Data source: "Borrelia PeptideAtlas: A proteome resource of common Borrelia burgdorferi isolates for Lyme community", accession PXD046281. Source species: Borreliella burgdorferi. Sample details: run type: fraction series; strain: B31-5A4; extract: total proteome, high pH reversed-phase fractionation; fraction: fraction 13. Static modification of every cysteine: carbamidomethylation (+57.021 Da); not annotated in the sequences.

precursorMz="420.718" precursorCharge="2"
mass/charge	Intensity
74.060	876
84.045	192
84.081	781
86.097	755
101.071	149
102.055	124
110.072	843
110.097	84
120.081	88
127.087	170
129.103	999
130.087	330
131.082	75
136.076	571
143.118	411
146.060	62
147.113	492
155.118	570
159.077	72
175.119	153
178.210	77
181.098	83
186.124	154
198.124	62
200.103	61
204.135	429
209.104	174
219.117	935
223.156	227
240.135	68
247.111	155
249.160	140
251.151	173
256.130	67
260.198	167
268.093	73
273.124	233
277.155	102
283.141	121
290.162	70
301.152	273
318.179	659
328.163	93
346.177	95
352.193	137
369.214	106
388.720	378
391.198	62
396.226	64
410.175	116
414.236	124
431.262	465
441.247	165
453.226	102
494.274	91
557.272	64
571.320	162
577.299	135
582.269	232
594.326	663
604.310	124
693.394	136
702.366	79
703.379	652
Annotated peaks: y1 at 147.113, y2 at 204.135, y3 at 318.179, y4 at 431.262, y5 at 594.326, y6 at 693.394, b2 at 247.111, b3 at 410.175, y1-H2O at 129.103, y1-NH3 at 130.087, y2-H2O at 186.124, y3-NH3 at 301.152, y4-NH3 at 414.236, y5-NH3 at 577.299, b3-CH4SO at 346.177, a2 at 219.117, precursor-CH4SO(2+) at 388.720, int. YLN at 391.198, immonium K-NH3 at 84.081, immonium L/I at 86.097, immonium Y at 136.076
Candidate peptides:
  M(ox)VYLNGK 99%
Formula: C37H61N9O11S
Share of listed intensity explained: 53%
Stretches of unproven order: none